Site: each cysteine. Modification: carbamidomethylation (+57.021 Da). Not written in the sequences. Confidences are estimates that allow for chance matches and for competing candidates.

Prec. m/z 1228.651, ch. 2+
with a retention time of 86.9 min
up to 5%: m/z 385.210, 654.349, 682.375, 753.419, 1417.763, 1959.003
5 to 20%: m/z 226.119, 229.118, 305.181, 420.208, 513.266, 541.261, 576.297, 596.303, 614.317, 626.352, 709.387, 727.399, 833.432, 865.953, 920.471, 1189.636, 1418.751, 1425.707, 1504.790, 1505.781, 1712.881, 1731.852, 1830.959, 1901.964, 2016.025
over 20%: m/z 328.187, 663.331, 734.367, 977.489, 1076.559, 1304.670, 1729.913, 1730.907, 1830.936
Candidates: {"IDVLGGATPQSLDIVGSVASGVDGTK": 0.99}
Mods: none | Elemental formula: C105H178N28O39 | Theoretical neutral mass: 2455.2806 Da | Matched intensity: 85% | Backbone bonds with an ion: 20 of 25 | Source protein: Yeast cell wall synthesis Kre9/Knh1-like N-terminal domain-containing protein (SMACR_04629, A0A8S9A7C3) | Residues: 58-83 | Protein's organism: Sordaria macrospora | Measured neutral mass: 2455.287 Da | Stretches of unproven order: I1-D2, P9-Q10, G21-V22, G24-K26
Assigned peaks: 226.119 int(PQ) | 229.118 b2 | 305.181 y3 | 328.187 b3 | 385.210 int(DVLG) | 420.208 y4 | 541.261 int(PQSLD) | 576.297 y6 | 626.352 b7 | 654.349 int(PQSLDI) | 663.331 y7 | 709.387 y15^2+ | 727.399 b8 | 734.367 y8 | 833.432 y9 | 920.471 y10 | 977.489 y11 | 1076.559 y12 | 1189.636 y13 | 1304.670 y14 | 1417.763 y15 | 1504.790 y16 | 1712.881 y18-NH3 | 1729.913 y18 | 1730.907 y18 isotope | 1830.936 y19 | 1901.964 y20 | 1959.003 y21 | 2016.025 y22

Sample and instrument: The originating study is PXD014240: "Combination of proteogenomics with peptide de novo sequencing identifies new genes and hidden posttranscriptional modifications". Source species: Sordaria macrospora. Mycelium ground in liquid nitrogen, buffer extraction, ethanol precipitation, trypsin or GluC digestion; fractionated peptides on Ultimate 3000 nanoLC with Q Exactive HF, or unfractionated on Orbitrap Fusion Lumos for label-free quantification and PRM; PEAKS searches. Sample details: strain: R19027 (wild type); genotype: wild type; genome: PRJNA391581; material: mycelium; time: 7 days; medium: BMM liquid medium; method: trypsin digestion, pH 8. The protease here was trypsin.